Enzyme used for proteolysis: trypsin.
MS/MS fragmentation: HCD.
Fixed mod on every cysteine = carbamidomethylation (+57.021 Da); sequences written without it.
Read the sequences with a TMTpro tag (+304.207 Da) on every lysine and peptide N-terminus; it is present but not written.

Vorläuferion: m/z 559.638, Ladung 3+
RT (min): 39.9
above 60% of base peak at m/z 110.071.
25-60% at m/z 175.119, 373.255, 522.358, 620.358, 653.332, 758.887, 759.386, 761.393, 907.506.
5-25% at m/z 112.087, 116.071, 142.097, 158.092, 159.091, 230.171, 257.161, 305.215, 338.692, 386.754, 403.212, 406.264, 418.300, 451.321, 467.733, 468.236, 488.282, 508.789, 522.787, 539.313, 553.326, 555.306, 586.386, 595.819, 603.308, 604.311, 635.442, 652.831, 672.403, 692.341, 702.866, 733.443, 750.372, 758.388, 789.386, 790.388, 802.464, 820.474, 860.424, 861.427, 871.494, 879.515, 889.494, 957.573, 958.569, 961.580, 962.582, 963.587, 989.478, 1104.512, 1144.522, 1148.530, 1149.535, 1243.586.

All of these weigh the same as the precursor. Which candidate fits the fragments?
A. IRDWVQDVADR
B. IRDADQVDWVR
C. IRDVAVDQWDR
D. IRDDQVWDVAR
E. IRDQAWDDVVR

Answer: E

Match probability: 0.99
Fragment assignments: 112.087: immonium R-NH3, 158.092: y1-NH3+, 159.091: immonium W, 175.119: y1+, 257.161: y2-NH3+, 305.215: tag ion, 373.255: y3+, 418.300: b1+, 488.282: y4+, 603.308: y5+, 652.831: b8++, 672.403: b3-NH3+, 789.386: y6+, 860.424: y7+, 871.494: b5-NH3+